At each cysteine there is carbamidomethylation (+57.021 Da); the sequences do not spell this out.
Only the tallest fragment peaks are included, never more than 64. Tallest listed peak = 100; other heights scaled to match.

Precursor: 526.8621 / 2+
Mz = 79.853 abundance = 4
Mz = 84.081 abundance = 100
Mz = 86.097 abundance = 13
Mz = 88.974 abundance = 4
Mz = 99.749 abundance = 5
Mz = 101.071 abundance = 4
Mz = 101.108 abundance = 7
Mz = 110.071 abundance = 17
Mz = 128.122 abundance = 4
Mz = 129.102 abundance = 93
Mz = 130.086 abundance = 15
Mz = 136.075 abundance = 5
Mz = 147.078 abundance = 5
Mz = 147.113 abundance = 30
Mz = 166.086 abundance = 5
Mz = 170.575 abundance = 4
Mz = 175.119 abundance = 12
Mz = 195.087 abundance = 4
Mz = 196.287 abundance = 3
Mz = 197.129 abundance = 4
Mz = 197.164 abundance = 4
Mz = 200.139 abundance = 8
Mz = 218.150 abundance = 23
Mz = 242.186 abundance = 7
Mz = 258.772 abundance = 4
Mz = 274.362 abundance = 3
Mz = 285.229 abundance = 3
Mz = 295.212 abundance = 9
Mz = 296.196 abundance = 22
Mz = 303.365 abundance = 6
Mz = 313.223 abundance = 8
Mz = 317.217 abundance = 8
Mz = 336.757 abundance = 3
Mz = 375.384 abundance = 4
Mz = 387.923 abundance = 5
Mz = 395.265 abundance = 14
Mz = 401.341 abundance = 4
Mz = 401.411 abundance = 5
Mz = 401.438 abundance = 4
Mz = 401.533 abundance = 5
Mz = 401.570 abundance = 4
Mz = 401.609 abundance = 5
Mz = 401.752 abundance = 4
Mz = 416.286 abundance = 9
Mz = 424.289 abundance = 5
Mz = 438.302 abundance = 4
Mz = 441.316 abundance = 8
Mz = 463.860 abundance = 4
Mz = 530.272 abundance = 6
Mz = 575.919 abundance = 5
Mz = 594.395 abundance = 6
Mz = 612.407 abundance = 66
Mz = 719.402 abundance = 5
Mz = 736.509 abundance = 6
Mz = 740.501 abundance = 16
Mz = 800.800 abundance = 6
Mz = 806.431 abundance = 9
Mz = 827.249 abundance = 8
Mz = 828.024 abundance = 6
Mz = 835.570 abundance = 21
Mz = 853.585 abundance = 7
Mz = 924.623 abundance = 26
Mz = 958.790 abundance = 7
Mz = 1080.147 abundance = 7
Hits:
1. KALKPVVVAK: almost certain
Mods: none; Matched intensity: 72%; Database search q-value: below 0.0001; Precursor neutral mass: 1051.710 Da; Order not fixed by the main ion series: P5-V6
Peak labels:
mz,ion
84.081,Imm-K-NH3
129.102,y1-H2O
612.407,y6
147.113,y1
924.623,y9
218.150,y2
296.196,b3-NH3
835.570,b8
740.501,y7
130.086,y1-NH3
395.265,internal-PVVV
86.097,Imm-L/I
416.286,y4
295.212,b3-H2O
313.223,b3
200.139,b2
441.316,b4
317.217,y3
242.186,internal-LK
101.108,a1
853.585,y8
736.509,b7
424.289,b4-NH3
197.129,internal-PV
285.229,a3

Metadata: Sample source (organism): Schistosoma mansoni. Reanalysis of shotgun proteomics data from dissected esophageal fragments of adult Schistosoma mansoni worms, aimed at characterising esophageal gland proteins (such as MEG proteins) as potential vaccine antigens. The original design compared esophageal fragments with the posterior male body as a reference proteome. Proteins were digested with trypsin. The instrument was Q Exactive HF.